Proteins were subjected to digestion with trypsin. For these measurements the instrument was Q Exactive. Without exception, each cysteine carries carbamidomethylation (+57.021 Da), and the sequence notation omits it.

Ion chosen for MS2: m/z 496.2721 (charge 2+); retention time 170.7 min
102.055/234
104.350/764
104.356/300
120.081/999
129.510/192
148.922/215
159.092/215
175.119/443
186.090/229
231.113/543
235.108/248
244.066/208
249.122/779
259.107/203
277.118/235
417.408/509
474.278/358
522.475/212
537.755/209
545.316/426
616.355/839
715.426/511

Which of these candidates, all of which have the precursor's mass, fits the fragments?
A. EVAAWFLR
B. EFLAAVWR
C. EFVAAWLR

C. Count the b and y ions that match: 1 for A, 3 for B and 6 for C.

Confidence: 0.99
Assigned peaks: 102.055 a1, 120.081 immonium F, 159.092 immonium W, 175.119 y1, 249.122 a2, 259.107 b2-H2O, 277.118 b2, 474.278 y3, 545.316 y4, 616.355 y5, 715.426 y6